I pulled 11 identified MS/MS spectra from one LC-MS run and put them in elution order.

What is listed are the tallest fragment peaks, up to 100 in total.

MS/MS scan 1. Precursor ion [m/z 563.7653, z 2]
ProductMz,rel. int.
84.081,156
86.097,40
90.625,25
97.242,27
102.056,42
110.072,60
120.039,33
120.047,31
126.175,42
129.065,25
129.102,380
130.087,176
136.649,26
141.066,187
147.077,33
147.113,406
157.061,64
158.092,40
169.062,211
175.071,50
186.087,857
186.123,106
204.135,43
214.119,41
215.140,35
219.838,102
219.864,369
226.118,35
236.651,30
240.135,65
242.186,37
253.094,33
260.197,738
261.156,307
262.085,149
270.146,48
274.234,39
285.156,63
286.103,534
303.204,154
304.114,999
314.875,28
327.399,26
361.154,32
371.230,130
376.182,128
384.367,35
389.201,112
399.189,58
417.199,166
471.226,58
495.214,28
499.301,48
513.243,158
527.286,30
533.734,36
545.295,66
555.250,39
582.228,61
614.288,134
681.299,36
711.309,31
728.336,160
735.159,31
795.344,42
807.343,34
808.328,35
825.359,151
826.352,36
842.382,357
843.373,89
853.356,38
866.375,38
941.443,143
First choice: ANVNNTHDNK
Assignment confidence: 99%
Theoretical neutral mass: 1125.5163 Da; Bond coverage: 8 of 9; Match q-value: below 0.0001; Protein's organism: Drosophila melanogaster
Fragment matches: Imm-K-NH3 = 84.081 | Imm-H = 110.072 | y1-H2O = 129.102 | y1-NH3 = 130.087 | y1 = 147.113 | a2 = 158.092 | b2-NH3 = 169.062 | b2 = 186.087 | y2 = 261.156 | b3 = 285.156 | y3 = 376.182 | y8++ = 471.226 | b5 = 513.243 | precursor-NH3++ = 555.250 | b6 = 614.288 | y6-NH3 = 711.309 | y6 = 728.336 | y7 = 842.382 | b8 = 866.375 | y8 = 941.443

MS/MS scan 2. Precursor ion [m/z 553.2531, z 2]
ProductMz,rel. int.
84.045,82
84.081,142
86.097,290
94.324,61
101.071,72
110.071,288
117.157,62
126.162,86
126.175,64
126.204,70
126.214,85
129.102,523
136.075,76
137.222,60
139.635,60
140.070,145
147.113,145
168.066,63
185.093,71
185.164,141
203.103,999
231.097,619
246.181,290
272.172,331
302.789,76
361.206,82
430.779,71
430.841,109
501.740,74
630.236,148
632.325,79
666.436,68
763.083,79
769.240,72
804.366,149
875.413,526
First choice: TEAGDGDVDVK
Assignment confidence: 99%
Theoretical neutral mass: 1104.4935 Da; Bond coverage: 6 of 10; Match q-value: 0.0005; Protein's organism: Drosophila melanogaster
Fragment matches: Imm-E-H2O = 84.045 | Imm-K-NH3 = 84.081 | y1-H2O = 129.102 | y1 = 147.113 | a2 = 203.103 | b2 = 231.097 | y2 = 246.181 | y3 = 361.206 | y6 = 632.325 | y8 = 804.366 | y9 = 875.413

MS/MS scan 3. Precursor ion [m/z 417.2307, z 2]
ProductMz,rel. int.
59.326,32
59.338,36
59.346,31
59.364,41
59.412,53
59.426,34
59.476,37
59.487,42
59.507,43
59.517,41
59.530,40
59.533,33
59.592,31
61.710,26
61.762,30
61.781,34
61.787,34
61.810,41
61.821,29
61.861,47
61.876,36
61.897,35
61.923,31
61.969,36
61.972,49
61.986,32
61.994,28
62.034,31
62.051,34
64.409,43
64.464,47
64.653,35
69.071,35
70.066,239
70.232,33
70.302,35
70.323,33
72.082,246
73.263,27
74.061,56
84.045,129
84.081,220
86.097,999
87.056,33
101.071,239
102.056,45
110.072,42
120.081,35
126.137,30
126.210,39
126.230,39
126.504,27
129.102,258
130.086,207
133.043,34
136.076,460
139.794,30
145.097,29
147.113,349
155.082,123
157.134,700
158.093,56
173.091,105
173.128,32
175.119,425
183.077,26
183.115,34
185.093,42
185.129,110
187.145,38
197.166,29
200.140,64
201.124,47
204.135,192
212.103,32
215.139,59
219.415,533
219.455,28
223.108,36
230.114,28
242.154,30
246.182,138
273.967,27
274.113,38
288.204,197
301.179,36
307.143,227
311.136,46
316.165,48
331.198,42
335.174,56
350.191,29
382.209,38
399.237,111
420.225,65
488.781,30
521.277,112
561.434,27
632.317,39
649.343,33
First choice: AIQTIC(+57.02)K
Assignment confidence: 98%
Theoretical neutral mass: 832.4477 Da; Bond coverage: 5 of 6; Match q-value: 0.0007; Protein's organism: Drosophila melanogaster
Fragment matches: Imm-T = 74.061 | Imm-Q-NH3 = 84.045 | Imm-K-NH3 = 84.081 | Imm-L/I = 86.097 | Imm-Q = 101.071 | y1-H2O = 129.102 | y1-NH3 = 130.086 | Imm-C(cam) = 133.043 | y1 = 147.113 | a2 = 157.134 | b2 = 185.129 | y2 = 307.143 | y5-H2O++ = 316.165 | y3 = 420.225 | y4 = 521.277 | y5-NH3 = 632.317 | y5 = 649.343

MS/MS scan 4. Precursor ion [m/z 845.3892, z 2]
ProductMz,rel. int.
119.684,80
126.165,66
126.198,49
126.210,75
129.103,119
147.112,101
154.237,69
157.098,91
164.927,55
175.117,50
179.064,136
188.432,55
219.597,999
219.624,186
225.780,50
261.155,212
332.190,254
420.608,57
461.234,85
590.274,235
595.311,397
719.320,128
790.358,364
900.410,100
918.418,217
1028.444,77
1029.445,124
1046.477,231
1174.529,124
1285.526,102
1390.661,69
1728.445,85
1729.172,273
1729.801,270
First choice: VGGSSQQQQAEEEANK
Assignment confidence: 99%
Theoretical neutral mass: 1688.7602 Da; Bond coverage: 11 of 15; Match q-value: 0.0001
Fragment matches: a2 = 129.103 | y1 = 147.112 | b2 = 157.098 | y2 = 261.155 | y3 = 332.190 | y4 = 461.234 | y5 = 590.274 | y6 = 719.320 | y7 = 790.358 | b9 = 900.410 | y8 = 918.418 | y9-H2O = 1028.444 | y9-NH3 = 1029.445 | y9 = 1046.477 | y10 = 1174.529

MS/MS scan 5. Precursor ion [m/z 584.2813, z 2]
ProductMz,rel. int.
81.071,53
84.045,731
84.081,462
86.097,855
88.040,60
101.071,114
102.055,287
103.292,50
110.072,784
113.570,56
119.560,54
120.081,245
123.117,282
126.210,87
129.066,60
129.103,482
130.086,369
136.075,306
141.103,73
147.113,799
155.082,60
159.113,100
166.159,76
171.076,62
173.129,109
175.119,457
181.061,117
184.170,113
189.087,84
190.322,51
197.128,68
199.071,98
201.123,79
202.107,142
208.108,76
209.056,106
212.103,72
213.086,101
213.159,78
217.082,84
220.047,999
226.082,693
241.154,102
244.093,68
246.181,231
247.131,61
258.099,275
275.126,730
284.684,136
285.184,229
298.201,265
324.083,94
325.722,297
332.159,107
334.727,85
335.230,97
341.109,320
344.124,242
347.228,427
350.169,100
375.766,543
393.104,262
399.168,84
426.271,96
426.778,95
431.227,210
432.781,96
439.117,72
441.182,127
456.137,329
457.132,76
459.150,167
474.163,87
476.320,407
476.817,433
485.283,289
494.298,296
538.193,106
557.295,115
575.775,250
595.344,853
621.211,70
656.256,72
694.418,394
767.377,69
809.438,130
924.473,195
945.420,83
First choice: ENDDVTFTVK
Assignment confidence: 99%
Theoretical neutral mass: 1166.5455 Da; Bond coverage: 8 of 9; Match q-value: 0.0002; Protein's organism: Drosophila melanogaster
Fragment matches: Imm-E-H2O = 84.045 | Imm-K-NH3 = 84.081 | Imm-D = 88.040 | a1 = 102.055 | Imm-F = 120.081 | y1-H2O = 129.103 | y1-NH3 = 130.086 | y1 = 147.113 | b2-H2O = 226.082 | b2 = 244.093 | y2 = 246.181 | internal TFT-H2O = 332.159 | b3-H2O = 341.109 | y3 = 347.228 | internal TFT = 350.169 | b4-H2O = 456.137 | y4 = 494.298 | y5 = 595.344 | b6-H2O = 656.256 | y6 = 694.418 | y7 = 809.438 | y8 = 924.473

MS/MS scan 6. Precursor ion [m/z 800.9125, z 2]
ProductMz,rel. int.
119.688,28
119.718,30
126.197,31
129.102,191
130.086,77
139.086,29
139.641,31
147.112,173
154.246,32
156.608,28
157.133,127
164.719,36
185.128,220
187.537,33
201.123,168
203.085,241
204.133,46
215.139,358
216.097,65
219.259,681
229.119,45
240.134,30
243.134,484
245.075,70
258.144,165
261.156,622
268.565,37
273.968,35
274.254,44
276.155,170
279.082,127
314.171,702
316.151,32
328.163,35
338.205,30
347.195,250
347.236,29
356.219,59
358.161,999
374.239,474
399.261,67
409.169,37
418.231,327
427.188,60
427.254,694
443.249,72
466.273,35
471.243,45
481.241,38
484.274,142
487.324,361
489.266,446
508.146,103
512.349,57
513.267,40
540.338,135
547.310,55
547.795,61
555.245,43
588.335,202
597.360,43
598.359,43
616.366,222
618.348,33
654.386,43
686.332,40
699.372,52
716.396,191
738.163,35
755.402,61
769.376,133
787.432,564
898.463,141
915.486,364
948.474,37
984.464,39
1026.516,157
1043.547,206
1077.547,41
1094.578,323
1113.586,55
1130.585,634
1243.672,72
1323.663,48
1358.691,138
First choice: IEDLSQQAQVAAAEK
Assignment confidence: 99%
Theoretical neutral mass: 1599.8104 Da; Bond coverage: 13 of 14; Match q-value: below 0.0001; Protein's organism: Drosophila melanogaster
Fragment matches: y1-H2O = 129.102 | y1-NH3 = 130.086 | y1 = 147.112 | internal LS = 201.123 | a2 = 215.139 | internal SQ = 216.097 | internal DL = 229.119 | b2 = 243.134 | internal ED = 245.075 | y2-H2O = 258.144 | y2 = 276.155 | internal DLS = 316.151 | internal QQA = 328.163 | y3 = 347.195 | b3 = 358.161 | y4 = 418.231 | a4 = 443.249 | b4 = 471.243 | y5 = 489.266 | y10-H2O++ = 513.267 | y6 = 588.335 | b6 = 686.332 | y7-NH3 = 699.372 | y7 = 716.396 | y8 = 787.432 | y9-NH3 = 898.463 | y9 = 915.486 | y10-NH3 = 1026.516 | y10 = 1043.547 | y11 = 1130.585 | y12 = 1243.672 | y13 = 1358.691
Looks chimeric with: M(+15.99)MNDPLEHATGIEK/2 at m/z 801.37, with b2 = 279.082 | y5 = 547.310 | y6 = 618.348 | y7 = 755.402 | y10 = 1094.578

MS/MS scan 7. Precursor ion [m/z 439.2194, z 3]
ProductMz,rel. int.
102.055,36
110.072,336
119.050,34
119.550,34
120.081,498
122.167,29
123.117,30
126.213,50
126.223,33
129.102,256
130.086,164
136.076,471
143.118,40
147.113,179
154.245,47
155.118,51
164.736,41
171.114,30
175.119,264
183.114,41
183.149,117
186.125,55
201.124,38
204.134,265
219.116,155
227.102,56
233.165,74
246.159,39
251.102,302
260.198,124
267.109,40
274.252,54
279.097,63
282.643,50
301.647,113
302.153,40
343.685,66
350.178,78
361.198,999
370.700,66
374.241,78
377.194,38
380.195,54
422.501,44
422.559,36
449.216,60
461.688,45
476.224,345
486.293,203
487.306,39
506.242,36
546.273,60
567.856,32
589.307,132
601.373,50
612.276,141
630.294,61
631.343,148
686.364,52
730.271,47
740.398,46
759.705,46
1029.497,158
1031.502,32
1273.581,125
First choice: LEHSYPIDWR
Assignment confidence: 99%
Theoretical neutral mass: 1314.6357 Da; Bond coverage: 6 of 9; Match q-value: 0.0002
Fragment matches: Imm-E = 102.055 | Imm-H = 110.072 | Imm-Y = 136.076 | y1 = 175.119 | y5++ = 343.685 | y2 = 361.198 | b3 = 380.195 | b4-H2O = 449.216 | y3 = 476.224 | y4 = 589.307 | b5-H2O = 612.276 | b5 = 630.294 | y5 = 686.364

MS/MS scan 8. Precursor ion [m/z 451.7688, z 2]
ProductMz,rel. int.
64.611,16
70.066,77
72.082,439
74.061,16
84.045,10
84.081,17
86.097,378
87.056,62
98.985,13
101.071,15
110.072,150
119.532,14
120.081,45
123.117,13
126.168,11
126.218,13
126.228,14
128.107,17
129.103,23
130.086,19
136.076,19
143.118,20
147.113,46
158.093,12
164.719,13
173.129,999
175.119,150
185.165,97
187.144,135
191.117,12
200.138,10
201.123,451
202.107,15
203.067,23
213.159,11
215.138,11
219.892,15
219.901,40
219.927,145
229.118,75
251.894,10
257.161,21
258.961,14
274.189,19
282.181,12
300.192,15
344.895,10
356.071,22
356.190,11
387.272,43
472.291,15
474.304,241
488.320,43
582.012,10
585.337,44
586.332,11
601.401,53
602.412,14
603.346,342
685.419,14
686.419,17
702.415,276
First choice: SLVESLVR
Assignment confidence: 99%
Theoretical neutral mass: 901.5233 Da; Bond coverage: 6 of 7; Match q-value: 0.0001
Fragment matches: Imm-V = 72.082 | Imm-E-H2O = 84.045 | Imm-L/I = 86.097 | y1-NH3 = 158.093 | a2 = 173.129 | y1 = 175.119 | internal LV-CO = 185.165 | b2 = 201.123 | internal LV = 213.159 | internal VE = 229.118 | y2-NH3 = 257.161 | y2 = 274.189 | b3-H2O = 282.181 | b3 = 300.192 | y3 = 387.272 | y4 = 474.304 | y5-H2O = 585.337 | y5 = 603.346 | y6 = 702.415

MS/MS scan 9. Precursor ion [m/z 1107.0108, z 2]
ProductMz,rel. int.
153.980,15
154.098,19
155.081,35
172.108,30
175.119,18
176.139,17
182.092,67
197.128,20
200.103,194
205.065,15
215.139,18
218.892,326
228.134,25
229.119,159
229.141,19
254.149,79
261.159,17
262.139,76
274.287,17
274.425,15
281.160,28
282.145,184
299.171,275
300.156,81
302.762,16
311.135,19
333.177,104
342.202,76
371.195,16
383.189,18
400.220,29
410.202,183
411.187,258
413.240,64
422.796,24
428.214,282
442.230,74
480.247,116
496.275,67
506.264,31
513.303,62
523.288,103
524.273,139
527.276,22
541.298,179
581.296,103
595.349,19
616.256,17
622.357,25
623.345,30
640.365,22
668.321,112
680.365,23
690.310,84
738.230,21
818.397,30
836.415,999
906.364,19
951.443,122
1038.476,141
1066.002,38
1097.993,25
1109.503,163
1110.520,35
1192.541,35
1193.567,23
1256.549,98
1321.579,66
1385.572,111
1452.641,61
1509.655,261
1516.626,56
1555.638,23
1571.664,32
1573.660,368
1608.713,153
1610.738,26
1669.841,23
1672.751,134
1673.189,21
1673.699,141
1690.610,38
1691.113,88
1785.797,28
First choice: QAVEIVGMEM(+15.99)ASDPASTFADK
Assignment confidence: 99%
Theoretical neutral mass: 2212.0028 Da; Bond coverage: 17 of 20; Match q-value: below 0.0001
Fragment matches: a2 = 172.108 | b2-H2O = 182.092 | b2 = 200.103 | internal VE = 229.119 | y2 = 262.139 | b3-H2O = 281.160 | b3-NH3 = 282.145 | b3 = 299.171 | internal AVE = 300.156 | y3 = 333.177 | internal VEI = 342.202 | a4 = 400.220 | b4-H2O = 410.202 | b4-NH3 = 411.187 | internal AVEI = 413.240 | b4 = 428.214 | y4 = 480.247 | a5 = 513.303 | b5-H2O = 523.288 | b5-NH3 = 524.273 | b5 = 541.298 | y5 = 581.296 | b6-H2O = 622.357 | b6-NH3 = 623.345 | b6 = 640.365 | y6 = 668.321 | b7-NH3 = 680.365 | y8-H2O = 818.397 | y8 = 836.415 | y9 = 951.443 | y10 = 1038.476 | precursor-H2O++ = 1097.993 | y11 = 1109.503 | y12-CH4SO = 1192.541 | y12 = 1256.549 | y13 = 1385.572 | y15-CH4SO = 1509.655 | y14 = 1516.626 | y15-H2O = 1555.638 | y15 = 1573.660 | y16-CH4SO = 1608.713 | y17 = 1785.797

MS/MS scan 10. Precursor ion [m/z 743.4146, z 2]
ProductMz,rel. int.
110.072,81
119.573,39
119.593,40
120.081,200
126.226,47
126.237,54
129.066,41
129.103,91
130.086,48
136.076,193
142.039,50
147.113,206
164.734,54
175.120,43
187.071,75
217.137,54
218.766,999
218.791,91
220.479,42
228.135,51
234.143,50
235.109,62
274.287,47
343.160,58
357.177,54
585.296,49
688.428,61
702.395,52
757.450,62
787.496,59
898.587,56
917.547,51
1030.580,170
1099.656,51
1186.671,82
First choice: GELGVNEVLEVISK
Assignment confidence: 99%
Theoretical neutral mass: 1484.8086 Da; Bond coverage: 8 of 13; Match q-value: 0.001; Protein's organism: Drosophila melanogaster
Fragment matches: y1-H2O = 129.103 | y1-NH3 = 130.086 | y1 = 147.113 | b2 = 187.071 | y2 = 234.143 | internal VNE = 343.160 | b4 = 357.177 | y6 = 688.428 | y7 = 787.496 | y9 = 1030.580 | y11 = 1186.671

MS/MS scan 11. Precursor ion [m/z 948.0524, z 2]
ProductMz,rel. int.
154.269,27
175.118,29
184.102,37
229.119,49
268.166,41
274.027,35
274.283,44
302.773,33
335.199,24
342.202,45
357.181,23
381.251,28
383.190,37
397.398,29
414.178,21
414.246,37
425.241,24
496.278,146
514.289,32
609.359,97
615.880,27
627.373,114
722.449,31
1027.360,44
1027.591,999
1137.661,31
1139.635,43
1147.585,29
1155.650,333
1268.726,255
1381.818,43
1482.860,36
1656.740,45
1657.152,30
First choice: LDLATLLQPLSSLAVNAR
Assignment confidence: 90%
Theoretical neutral mass: 1894.0888 Da; Bond coverage: 8 of 17; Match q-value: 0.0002
Fragment matches: y1 = 175.118 | b2 = 229.119 | b3 = 342.202 | b5-H2O = 496.278 | b5 = 514.289 | b6-H2O = 609.359 | b6 = 627.373 | b7-H2O = 722.449 | y10 = 1027.591 | y11 = 1155.650 | y12 = 1268.726 | y13 = 1381.818 | y14 = 1482.860

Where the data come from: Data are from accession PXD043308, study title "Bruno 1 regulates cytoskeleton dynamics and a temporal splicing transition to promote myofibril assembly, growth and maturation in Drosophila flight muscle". The origin of the sample is Drosophila melanogaster. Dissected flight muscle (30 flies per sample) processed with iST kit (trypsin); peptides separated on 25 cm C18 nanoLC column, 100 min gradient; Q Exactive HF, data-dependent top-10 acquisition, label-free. Experimental condition: material: flight muscle. The digest was prepared with trypsin. Mass spectrometer Q Exactive HF, fragmentation HCD.